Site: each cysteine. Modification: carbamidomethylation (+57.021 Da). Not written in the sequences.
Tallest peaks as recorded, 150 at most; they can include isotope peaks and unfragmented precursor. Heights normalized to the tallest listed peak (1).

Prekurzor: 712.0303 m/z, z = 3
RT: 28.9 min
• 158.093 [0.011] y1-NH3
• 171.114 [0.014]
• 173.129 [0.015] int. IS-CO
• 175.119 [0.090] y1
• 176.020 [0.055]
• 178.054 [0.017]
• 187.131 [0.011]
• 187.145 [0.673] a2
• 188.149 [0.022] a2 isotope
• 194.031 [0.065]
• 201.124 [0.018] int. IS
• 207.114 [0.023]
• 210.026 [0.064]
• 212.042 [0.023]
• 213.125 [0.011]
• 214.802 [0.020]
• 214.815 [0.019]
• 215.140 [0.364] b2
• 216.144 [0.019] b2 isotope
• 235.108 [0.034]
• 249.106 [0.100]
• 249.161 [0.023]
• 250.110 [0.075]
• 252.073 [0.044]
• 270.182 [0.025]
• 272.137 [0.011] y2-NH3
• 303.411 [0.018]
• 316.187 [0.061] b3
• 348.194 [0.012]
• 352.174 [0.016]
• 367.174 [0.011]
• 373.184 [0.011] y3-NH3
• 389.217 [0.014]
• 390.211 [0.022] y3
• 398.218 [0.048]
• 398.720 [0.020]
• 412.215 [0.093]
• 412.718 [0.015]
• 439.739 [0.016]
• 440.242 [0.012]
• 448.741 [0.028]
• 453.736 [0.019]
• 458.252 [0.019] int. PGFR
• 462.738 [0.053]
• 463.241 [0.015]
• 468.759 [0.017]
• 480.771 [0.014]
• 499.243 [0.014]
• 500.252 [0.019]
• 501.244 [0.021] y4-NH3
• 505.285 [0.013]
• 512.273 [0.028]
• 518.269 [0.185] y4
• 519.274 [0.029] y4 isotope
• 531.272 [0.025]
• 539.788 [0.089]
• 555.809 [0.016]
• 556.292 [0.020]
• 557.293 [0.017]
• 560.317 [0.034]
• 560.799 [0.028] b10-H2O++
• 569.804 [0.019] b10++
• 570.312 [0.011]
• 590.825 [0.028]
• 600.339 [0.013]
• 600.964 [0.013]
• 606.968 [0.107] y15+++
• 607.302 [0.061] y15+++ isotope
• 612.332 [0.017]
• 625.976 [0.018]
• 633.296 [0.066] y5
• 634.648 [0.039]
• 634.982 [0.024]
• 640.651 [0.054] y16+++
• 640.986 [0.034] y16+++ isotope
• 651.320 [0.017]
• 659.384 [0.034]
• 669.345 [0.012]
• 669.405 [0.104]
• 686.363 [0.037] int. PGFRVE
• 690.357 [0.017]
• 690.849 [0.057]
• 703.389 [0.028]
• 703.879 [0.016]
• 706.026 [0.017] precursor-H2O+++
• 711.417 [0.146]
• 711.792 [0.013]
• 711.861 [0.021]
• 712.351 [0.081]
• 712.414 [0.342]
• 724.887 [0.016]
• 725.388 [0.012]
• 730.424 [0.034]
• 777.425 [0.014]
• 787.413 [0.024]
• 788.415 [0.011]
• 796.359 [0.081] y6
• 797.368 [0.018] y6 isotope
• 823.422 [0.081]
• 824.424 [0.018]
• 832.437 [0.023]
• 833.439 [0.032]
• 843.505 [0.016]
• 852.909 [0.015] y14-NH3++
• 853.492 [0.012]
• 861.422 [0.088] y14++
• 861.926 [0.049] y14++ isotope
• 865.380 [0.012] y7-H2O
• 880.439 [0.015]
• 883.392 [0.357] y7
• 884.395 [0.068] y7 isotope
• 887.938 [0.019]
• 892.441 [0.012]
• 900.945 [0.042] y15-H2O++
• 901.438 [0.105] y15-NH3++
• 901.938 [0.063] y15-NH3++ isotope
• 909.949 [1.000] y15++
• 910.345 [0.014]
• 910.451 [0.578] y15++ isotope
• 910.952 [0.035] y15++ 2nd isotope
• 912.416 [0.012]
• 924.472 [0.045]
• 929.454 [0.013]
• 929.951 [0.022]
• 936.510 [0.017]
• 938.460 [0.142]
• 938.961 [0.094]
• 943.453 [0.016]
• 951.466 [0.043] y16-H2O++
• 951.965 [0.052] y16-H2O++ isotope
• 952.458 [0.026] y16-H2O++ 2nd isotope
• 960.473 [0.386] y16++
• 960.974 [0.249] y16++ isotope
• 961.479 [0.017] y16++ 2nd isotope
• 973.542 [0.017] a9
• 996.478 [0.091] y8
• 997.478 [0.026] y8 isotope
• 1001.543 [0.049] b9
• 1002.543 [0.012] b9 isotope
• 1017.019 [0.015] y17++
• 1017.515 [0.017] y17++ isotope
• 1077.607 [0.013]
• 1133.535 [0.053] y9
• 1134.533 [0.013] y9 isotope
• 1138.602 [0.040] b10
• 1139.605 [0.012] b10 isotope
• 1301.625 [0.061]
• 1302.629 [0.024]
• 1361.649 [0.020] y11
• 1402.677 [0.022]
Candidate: TLTPGFRVEHISYDQTNR - 99%
Modified residues: none; Molecular formula: C93H144N28O30; Calculated mass: 2133.0603 Da; Mass error: +4.1 ppm; Bonds covered: 13 of 17; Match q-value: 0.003; Protein's organism: Candidatus Nitrospira; Termini: one end was not made by the enzyme

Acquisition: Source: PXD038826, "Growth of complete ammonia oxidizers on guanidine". Species: Candidatus Nitrospira inopinata. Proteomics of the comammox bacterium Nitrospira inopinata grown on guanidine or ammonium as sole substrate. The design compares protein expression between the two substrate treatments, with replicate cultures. The protease used was trypsin. MS/MS on Q Exactive HF, fragmentation by HCD.